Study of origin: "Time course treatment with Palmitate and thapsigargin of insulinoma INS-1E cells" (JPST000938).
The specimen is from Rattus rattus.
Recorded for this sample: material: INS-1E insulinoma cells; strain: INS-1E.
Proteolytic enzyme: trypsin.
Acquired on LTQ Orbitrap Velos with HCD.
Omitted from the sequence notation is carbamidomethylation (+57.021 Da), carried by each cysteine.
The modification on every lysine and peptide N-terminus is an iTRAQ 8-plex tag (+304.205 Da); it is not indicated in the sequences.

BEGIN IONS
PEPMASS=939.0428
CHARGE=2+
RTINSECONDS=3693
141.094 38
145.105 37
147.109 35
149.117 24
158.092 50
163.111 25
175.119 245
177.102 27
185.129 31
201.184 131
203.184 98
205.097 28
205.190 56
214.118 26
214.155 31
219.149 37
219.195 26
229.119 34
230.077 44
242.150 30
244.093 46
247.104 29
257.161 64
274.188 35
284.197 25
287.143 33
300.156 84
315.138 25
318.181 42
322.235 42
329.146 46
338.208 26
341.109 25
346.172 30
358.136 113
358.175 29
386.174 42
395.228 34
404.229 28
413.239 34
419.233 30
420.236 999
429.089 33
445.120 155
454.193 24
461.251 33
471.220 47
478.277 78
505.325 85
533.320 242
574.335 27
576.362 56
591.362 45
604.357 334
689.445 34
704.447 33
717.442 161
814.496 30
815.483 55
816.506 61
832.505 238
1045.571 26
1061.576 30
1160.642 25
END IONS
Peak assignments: [(158.092, "y1-17"), (175.119, "y1"), (177.102, "int. GF-28"), (185.129, "int. LA"), (205.097, "int. GF"), (214.118, "int. VN"), (214.155, "int. QL-28"), (230.077, "int. ND"), (242.150, "int. QL"), (244.093, "int. DQ"), (257.161, "y2-17"), (274.188, "y2"), (284.197, "int. ALV"), (318.181, "int. LGF"), (329.146, "int. VND"), (358.136, "int. NDQ"), (404.229, "y3-17"), (420.236, "b1"), (461.251, "y4-17"), (471.220, "int. NDQL"), (478.277, "y4"), (505.325, "a2"), (533.320, "b2"), (574.335, "y5-17"), (576.362, "a3"), (591.362, "y5"), (604.357, "b3"), (689.445, "a4"), (704.447, "y6"), (717.442, "b4"), (815.483, "y7-17"), (816.506, "b5"), (832.505, "y7"), (1045.571, "b7"), (1061.576, "y9"), (1160.642, "y10")]
Rank 1: DLALVNDQLLGFVR [0.99]
Modified residues: only the fixed ones | Chemical formula: C78[13C]7H141N22[15N]O24 | Theoretical neutral mass: 1876.0725 Da | Backbone bonds with an ion: 11 of 13 | Measured neutral mass: 1876.071 Da | Stretches of unproven order: N6-D7, G11-F12